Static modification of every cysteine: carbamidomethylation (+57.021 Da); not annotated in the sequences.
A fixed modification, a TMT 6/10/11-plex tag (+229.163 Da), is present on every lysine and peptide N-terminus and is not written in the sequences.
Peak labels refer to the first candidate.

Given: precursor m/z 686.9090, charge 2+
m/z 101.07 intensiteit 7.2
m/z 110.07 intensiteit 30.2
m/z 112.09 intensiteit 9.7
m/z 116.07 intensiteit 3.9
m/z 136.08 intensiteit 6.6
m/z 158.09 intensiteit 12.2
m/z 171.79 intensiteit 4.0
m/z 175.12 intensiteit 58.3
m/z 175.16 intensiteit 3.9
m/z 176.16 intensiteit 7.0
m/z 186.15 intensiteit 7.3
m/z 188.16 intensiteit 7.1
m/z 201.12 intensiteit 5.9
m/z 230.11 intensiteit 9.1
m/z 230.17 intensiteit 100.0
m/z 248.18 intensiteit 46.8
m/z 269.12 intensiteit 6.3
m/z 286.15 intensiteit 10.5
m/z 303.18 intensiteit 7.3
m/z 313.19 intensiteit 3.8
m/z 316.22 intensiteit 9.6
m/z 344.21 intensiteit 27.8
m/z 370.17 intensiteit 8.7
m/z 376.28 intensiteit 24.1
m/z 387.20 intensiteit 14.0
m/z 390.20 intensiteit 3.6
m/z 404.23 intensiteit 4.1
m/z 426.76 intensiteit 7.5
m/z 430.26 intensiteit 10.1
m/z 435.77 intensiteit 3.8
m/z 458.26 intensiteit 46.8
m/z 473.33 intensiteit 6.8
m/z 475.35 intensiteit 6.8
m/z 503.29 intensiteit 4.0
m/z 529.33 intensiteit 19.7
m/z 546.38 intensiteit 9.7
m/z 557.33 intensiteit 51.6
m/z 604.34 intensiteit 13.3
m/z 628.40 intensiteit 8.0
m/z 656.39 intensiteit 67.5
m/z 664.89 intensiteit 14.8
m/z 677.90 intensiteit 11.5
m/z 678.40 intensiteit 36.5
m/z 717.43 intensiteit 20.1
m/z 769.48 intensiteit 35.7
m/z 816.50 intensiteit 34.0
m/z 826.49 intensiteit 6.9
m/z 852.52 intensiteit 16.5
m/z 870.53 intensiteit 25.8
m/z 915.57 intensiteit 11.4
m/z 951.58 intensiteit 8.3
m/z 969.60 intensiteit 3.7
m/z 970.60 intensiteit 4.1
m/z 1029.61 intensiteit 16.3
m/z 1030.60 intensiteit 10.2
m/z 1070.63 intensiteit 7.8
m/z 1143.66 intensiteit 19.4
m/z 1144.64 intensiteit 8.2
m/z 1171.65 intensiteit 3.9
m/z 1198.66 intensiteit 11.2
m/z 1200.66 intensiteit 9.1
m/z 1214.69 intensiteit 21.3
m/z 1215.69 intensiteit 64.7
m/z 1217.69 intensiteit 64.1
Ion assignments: 101.07 -> Q immonium, 112.09 -> R-NH3 immonium, 158.09 -> y1-NH3, 175.12 -> y1, 201.12 -> int. TV, 230.11 -> int. TQ, 230.17 -> tag ion, 286.15 -> y2-NH3, 303.18 -> y2, 313.19 -> int. NVV, 316.22 -> a1, 344.21 -> b1, 387.20 -> y3-NH3, 404.23 -> y3, 430.26 -> a2, 458.26 -> b2, 503.29 -> y4, 529.33 -> a3, 557.33 -> b3, 604.34 -> y5, 628.40 -> a4, 656.39 -> b4, 678.40 -> precursor-NH3++, 717.43 -> y6, 769.48 -> b5, 816.50 -> y7, 852.52 -> b6-H2O, 870.53 -> b6, 915.57 -> y8, 951.58 -> b7-H2O, 969.60 -> b7, 970.60 -> b7 isotope, 1029.61 -> y9, 1070.63 -> b8
Proposed sequence: NNVVITVTQR, secure
Chemical formula: C56[13C]4H106N17[15N]O18 | Mass error: -0.2 ppm | Intensity explained: 62% | From protein: CD109 antigen (CD109, Q6YHK3) | Location: 387-396 | Precursor neutral mass: 1371.803 Da | Order not shown by the fragments: none

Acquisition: This sample is of Homo sapiens origin. Experimental condition: run type: fraction series; material: synovial tissue; mixed groups: rheumatoid arthritis pools and osteoarthritis pools; extract: high pH reversed-phase peptide fraction. Digestion enzyme: trypsin. The peptide ions were fragmented by HCD; the mass spectrometer was Q Exactive.